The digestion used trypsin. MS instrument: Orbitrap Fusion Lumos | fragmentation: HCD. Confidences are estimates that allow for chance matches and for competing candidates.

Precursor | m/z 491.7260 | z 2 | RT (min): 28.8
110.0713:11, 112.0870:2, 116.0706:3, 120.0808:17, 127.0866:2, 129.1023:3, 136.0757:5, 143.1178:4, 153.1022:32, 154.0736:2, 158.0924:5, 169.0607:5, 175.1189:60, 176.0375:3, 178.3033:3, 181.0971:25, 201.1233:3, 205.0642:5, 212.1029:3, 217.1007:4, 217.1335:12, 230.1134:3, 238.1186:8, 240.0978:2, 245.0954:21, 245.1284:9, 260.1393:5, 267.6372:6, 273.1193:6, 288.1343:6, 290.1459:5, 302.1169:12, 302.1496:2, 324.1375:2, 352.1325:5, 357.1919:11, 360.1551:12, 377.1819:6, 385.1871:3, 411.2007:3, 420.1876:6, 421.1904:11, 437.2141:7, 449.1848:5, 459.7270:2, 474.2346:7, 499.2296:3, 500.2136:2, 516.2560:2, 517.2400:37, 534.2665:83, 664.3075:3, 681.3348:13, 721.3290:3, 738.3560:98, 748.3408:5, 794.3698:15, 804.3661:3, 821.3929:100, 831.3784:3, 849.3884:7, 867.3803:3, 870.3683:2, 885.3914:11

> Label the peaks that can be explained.
| m/z | ion |
|---|---|
| 175.1189 | y1 +R |
| 290.1459 | y2 +D |
| 437.2141 | y3 +F |
| 534.2665 | y4 +P |
| 267.6372 | y4(2+) |
| 681.3348 | y5 +F |
| 738.3560 | y6 +G |
| 885.3914 | y7 +M(ox) |
| 245.0954 | b2 +PM(ox) |
| 302.1169 | b3 +G |
| 449.1848 | b4 +F |
| 158.0924 | y1-17 |
| 273.1193 | y2-17 |
| 420.1876 | y3-17 |
| 516.2560 | y4-18 |
| 517.2400 | y4-17 |
| 664.3075 | y5-17 |
| 721.3290 | y6-17 |
| 821.3929 | y7-64 |
| 867.3803 | y7-18 |
| 181.0971 | b2-64 |
| 238.1186 | b3-64 |
| 385.1871 | b4-64 |
| 217.1007 | a2 |
| 421.1904 | a4 |
| 459.7270 | precursor-64(2+) |
| 205.0642 | internal-M(ox)G |
| 217.1335 | internal-FP-28 |
| 245.1284 | internal-FP |
| 302.1496 | internal-GFP |
| 352.1325 | internal-M(ox)GF |
| 360.1551 | internal-PFD |
| 112.0870 | R-17 immonium |
| 120.0808 | F immonium |

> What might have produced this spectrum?
PM(ox)GFPFDR - almost certain